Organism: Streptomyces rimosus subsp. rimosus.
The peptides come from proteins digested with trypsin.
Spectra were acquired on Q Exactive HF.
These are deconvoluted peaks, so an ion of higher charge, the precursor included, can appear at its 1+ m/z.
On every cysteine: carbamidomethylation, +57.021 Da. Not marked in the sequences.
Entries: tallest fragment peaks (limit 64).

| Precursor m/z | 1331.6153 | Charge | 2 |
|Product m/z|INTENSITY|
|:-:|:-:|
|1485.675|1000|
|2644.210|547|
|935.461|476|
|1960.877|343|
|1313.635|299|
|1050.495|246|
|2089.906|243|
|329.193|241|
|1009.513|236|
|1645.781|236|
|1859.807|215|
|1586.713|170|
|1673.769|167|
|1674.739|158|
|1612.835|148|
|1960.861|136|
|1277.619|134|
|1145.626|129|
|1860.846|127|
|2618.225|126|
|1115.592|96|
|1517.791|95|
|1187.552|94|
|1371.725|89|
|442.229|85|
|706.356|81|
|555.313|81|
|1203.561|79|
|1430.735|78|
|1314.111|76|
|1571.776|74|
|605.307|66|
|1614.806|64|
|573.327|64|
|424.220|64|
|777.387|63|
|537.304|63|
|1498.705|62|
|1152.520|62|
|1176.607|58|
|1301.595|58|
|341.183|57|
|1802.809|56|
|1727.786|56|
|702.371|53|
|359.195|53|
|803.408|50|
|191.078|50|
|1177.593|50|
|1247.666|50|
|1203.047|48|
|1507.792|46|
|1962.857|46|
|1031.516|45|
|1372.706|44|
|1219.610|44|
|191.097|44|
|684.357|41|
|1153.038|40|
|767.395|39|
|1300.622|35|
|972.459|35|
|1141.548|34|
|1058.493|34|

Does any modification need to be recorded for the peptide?
No, none to report.

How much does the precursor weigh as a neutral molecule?
2661.216 Da [(m/z − 1.00728) × 2].

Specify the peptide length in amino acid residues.
It has 26 residues.

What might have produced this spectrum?
TGVTTLETGESTPSNHDGTATFEGPR, probability 0.99

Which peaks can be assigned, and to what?
y3 at 329.193 | b4-H2O at 341.183 | b4 at 359.195 | b5-H2O at 442.229 | b6-H2O at 555.313 | b6 at 573.327 | y5 at 605.307 | b7-H2O at 684.357 | b7 at 702.371 | y6 at 706.356 | y7 at 777.387 | b8 at 803.408 | y9 at 935.461 | y10 at 1050.495 | b11-H2O at 1058.493 | y22^2 at 1152.520 | y11 at 1187.552 | y23^2 at 1203.047 | y12 at 1301.595 | y14 at 1485.675 | y15 at 1586.713 | y16 at 1673.769 | b17 at 1727.786 | y17 at 1802.809 | y18 at 1859.807 | y19 at 1960.861 | y20 at 2089.906

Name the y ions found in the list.
y3, y5, y6, y7, y9, y10, y11, y12, y14, y15, y16, y17, y18, y19, y20, y22 and y23.

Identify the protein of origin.
Tat pathway signal sequence domain protein (SRIMR7_31635, A0ABY3Z8U3), residues 83 to 108.

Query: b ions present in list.
b4, b6, b7, b8 and b17.